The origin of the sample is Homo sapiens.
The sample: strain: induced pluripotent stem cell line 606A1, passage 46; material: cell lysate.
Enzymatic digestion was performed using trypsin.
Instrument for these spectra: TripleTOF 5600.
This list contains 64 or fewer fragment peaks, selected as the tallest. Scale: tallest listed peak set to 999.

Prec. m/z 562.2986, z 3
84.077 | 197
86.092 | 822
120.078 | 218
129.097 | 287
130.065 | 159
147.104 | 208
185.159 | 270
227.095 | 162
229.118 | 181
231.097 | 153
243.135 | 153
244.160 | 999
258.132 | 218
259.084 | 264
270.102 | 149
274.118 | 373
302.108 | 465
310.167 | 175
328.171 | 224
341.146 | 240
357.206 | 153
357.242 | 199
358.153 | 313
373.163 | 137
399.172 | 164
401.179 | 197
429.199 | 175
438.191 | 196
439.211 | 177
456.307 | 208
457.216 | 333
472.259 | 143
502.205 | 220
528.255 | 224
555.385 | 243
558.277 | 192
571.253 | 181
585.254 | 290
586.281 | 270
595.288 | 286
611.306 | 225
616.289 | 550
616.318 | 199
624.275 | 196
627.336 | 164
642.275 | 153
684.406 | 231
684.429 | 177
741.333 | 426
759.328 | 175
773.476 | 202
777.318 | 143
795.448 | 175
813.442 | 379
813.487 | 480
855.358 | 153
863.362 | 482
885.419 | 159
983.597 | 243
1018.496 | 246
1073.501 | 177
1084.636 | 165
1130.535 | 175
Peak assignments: 555.385 y5, 684.429 y6 +E, 813.487 y7 +E, 983.597 y9 +GI, 1084.636 y10 +T, 229.118 b2 +VE, 502.205 b5 +GTD, 1130.535 b11, 795.448 y7-H2O, 741.333 b8-H2O
Best candidate: VEGTDVTGIEEVVIPK
Estimated confidence: good
Error: -11.3 ppm
Backbone bonds with an ion: 7 of 15
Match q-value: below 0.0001
Protein match: Small ribosomal subunit protein mS39 (PTCD3, Q96EY7)
Protein positions: 46-61
Measured neutral mass: 1683.874 Da
Stretches of unproven order: V1-E2, G3-D5, G8-I9, V12-K16